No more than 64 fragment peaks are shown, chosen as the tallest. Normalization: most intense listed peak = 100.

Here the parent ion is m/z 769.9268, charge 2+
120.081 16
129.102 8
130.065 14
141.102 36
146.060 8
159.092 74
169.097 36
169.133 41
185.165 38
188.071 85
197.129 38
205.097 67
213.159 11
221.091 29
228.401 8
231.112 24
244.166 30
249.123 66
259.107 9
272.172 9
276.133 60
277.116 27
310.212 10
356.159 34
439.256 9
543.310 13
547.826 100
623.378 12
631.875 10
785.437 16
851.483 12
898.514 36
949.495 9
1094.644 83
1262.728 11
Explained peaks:
120.081 imm F
129.102 y1-H2O
141.102 int PA-CO
169.097 int PA
169.133 int PV-CO
185.165 int VI-CO
197.129 int PV
213.159 int VI
244.166 y2
249.123 a2
259.107 b2-H2O
277.116 b2
310.212 int PVI
356.159 b3-H2O
439.256 int PVIE
543.310 y5
547.826 y10 2+
623.378 int PVIEIA
631.875 y12 2+
785.437 y7
898.514 y8
1094.644 y10
1262.728 y12
Proposed sequence: EFPAPVIEIAVEPK
Estimated probability: 90%
Mods: none
Formula: C73H115N15O21
Theoretical neutral mass: 1537.8392 Da
Mass error: -0.1 ppm
Bond coverage: 6 of 13
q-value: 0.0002
Specificity: one end was not made by the enzyme
Stretches of unproven order: E1-F2, P3-A4, P5-V6, E8-I9, A10-E12, P13-K14

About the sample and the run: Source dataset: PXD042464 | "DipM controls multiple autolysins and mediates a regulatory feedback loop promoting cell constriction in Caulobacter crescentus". The sample was taken from Caulobacter vibrioides. Sample conditions: strain: NA1000 derivative; material: cells; extract: anti-FLAG co-immunoprecipitation after formaldehyde crosslinking. Protein digestion was performed with trypsin. Acquired on Q Exactive Plus with HCD.